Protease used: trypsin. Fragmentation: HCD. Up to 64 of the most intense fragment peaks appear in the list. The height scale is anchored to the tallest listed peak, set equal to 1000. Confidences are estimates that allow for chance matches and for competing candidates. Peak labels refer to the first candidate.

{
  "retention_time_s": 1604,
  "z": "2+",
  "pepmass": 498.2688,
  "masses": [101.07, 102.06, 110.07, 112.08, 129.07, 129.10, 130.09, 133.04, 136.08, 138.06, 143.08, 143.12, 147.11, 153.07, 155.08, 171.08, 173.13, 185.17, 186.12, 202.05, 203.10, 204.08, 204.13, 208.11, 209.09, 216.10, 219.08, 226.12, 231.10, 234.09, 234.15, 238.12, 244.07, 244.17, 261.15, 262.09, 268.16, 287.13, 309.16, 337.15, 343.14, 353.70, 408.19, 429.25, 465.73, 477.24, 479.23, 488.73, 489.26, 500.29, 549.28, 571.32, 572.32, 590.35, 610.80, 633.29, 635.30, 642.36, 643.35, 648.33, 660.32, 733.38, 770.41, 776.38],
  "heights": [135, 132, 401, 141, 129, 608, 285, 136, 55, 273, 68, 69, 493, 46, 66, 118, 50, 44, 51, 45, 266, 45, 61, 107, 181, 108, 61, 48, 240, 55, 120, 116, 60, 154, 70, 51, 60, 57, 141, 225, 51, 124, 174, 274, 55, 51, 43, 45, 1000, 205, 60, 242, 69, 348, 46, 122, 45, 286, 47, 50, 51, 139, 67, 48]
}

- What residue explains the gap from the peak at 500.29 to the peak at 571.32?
  The gap comes to 71.03. The residue that fits is alanine (A), residue mass 71.04.

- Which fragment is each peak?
  147.11 = y1 +K; 204.13 = y2 +G; 261.15 = y3 +G; 429.25 = y5 +PA; 500.29 = y6 +A; 571.32 = y7 +A; 642.36 = y8 +A; 770.41 = y10 +GA; 226.12 = b2 +QP; 129.10 = y1-H2O; 130.09 = y1-NH3; 186.12 = y2-H2O; 208.11 = b2-H2O; 209.09 = b2-NH3; 337.15 = b4-NH3; 408.19 = b5-NH3; 479.23 = b6-NH3; 549.28 = b7-H2O; 101.07 = a1; 489.26 = parent-H2O++; 129.07 = int. GA; 143.08 = int. AA; 155.08 = int. PG

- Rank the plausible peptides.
  QPGAAAAPAGGK (99%)

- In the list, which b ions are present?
  b2.

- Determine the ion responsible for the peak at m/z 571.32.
  m/z 571.32 represents y7, namely the last 7 residues (AAPAGGK), charge 1+.

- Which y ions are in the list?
  y1, y2, y3, y5, y6, y7, y8 and y10.